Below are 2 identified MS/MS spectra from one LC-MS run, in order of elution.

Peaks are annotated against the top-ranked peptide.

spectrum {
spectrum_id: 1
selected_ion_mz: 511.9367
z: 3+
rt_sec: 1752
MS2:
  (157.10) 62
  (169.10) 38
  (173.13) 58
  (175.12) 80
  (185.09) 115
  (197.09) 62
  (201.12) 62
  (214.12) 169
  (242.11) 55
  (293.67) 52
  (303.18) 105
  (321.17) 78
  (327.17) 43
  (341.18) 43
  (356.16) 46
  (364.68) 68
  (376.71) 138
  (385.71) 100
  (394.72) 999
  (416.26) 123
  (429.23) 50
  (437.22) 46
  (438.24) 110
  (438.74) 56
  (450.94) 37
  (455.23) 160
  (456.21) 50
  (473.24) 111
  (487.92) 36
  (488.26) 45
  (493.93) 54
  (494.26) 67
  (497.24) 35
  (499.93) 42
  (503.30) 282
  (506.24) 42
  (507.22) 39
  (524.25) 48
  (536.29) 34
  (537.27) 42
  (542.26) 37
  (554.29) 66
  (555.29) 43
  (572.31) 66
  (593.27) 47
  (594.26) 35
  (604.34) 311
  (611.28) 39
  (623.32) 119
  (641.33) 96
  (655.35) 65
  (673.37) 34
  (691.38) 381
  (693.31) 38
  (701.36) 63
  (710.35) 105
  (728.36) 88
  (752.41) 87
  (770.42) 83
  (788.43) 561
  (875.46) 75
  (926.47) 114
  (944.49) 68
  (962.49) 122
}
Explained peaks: int(SP-CO) at 157.10, int(TV-CO) at 173.13, y_1 at 175.12, int(SP) at 185.09, b_2-NH3 at 197.09, int(TV) at 201.12, b_2 at 214.12, y_5-H2O++ at 293.67, y_2 at 303.18, y_7-H2O++ at 385.71, y_7++ at 394.72, y_3 at 416.26, y_8-H2O++ at 429.23, b_5-H2O at 455.23, b_5-NH3 at 456.21, b_5 at 473.24, y_4 at 503.30, b_6-H2O at 554.29, b_6 at 572.31, y_5 at 604.34, b_7-H2O at 641.33, y_6-H2O at 673.37, y_6 at 691.38, b_8-H2O at 728.36, y_7-H2O at 770.42, y_7 at 788.43, y_8 at 875.46, y_9-H2O at 944.49, y_9 at 962.49
First choice: VNGTTVSSPSTSLQR, probability 0.99
Formula: C62H108N20O25; Mass error: +5.7 ppm; Bonds covered: 11 of 14; Source protein: Dystrophin (DMD, P11532)

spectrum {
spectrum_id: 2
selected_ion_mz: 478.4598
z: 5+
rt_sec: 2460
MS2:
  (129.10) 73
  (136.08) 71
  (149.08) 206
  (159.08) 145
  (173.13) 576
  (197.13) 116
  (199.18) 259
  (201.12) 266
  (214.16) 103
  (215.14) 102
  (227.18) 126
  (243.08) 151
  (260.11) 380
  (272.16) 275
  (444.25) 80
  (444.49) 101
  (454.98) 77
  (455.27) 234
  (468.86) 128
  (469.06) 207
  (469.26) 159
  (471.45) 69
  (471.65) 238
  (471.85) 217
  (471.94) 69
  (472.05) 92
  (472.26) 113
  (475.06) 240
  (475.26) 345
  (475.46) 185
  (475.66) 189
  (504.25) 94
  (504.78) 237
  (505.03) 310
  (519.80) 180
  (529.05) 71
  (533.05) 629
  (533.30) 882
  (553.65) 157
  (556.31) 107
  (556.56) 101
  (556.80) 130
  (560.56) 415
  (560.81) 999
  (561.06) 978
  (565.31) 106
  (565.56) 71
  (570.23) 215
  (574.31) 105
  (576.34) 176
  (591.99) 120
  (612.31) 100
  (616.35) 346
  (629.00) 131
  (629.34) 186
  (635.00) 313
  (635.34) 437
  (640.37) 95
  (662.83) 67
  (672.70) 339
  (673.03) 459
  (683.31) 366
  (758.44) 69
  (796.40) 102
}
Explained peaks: b_2-NH3 at 243.08, b_2 at 260.11, y_7++ at 455.27, precursor-NH3^5 at 475.06, precursor-NH3^5 13C at 475.26, precursor-NH3^5 13C2 at 475.46, precursor-NH3^5 13C3 at 475.66, y_8++ at 519.80, y_13+++ at 553.65, y_9++ at 576.34, y_14+++ at 591.99, y_15+++ at 635.00, y_15+++ 13C at 635.34, y_10++ at 640.37, y_16+++ at 672.70, y_16+++ 13C at 673.03
First choice: MQILEDHNKQLESQLHRLR, probability 0.99
Formula: C101H170N34O31S; Mass error: +5.6 ppm; Bonds covered: 9 of 18

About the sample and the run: organism=Homo sapiens. The proteins underwent trypsin digestion. Peptides were fragmented with HCD.